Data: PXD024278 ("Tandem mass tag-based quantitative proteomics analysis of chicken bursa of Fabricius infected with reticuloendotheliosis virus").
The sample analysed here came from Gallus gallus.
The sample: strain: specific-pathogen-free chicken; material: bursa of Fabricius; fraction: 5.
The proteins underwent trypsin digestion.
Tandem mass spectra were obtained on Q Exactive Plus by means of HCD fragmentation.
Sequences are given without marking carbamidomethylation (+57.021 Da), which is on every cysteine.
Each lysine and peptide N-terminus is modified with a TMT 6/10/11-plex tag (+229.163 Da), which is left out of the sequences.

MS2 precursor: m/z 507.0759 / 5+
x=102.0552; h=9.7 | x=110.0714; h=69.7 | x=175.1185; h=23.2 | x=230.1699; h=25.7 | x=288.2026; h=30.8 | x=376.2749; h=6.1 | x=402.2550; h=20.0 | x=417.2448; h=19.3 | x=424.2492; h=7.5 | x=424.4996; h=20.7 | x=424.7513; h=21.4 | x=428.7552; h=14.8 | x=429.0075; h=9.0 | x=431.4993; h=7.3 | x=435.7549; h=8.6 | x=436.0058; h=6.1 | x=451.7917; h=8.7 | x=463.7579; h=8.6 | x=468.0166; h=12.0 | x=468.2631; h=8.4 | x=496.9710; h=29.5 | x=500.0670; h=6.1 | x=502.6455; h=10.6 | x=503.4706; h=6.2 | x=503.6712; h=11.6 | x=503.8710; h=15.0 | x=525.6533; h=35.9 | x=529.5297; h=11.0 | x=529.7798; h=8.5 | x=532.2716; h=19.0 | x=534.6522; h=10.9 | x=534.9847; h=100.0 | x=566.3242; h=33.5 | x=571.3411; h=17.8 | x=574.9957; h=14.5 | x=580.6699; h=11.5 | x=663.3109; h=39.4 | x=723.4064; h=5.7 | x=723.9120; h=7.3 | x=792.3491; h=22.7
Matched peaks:
y1 175.12
y2 288.20
y3 417.24
y4 532.27
y5 663.31
y6 792.35
b3^2 402.26
b4^2 451.79
b6^2 566.32
b7^3 496.97
b8^3 534.98
b9^3 580.67
prec-18^5 503.47
prec-17^5 503.67
imm(E) 102.06
imm(H) 110.07
intact tag 230.17
prec-17^5 M+1 503.87
Putative peptide: KSEVNDKNHEMDEIR - 99%
PTMs: only the fixed ones | Formula: C98[13C]12H182N27[15N]3O35S | Matched intensity: 66% | Backbone bonds with an ion: 11 of 14 | Protein: Structural maintenance of chromosomes protein (SMC1, Q8AWB7) | Protein positions: 881-895 | Species: Gallus gallus